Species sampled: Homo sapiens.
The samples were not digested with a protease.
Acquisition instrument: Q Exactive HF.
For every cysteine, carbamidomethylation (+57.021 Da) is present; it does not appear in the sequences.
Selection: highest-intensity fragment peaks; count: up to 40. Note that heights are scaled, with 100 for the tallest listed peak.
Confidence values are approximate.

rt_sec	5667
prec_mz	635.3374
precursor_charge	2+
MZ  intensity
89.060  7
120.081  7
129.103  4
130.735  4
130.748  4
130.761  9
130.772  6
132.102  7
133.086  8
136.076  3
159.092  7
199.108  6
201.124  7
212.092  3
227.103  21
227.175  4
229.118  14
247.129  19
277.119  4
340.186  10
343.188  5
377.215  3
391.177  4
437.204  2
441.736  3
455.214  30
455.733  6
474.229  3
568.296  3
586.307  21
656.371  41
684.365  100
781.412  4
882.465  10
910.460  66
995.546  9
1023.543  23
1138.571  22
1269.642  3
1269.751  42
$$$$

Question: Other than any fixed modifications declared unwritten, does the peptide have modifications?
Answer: No.

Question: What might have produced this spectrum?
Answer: WRMPIPELDL, confident

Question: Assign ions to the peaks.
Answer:
y1 +L	132.102
y2 +D	247.129
y5 +PEL	586.307
b2 +WR	343.188
b3 +M	474.229
b5 +PI	684.365
b6 +P	781.412
b7 +E	910.460
b7++	455.733
b8 +L	1023.543
b9 +D	1138.571
y2-H2O	229.118
y5-H2O	568.296
a5	656.371
a7	882.465
a8	995.546
int(PE-CO)	199.108
int(PE)	227.103
int(IPE)	340.186
int(PELD)	455.214
imm(W)	159.092

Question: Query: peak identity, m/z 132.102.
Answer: The ion y1 gives the peak at m/z 132.102; it corresponds to the last residue (L), charge 1+.

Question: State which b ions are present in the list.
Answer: b2, b3, b5, b6, b7, b8 and b9.

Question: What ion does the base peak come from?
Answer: For m/z 684.365, the assignment is b5: the first 5 residues (WRMPI), charge 1+.

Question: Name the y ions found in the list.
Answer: y1, y2 and y5.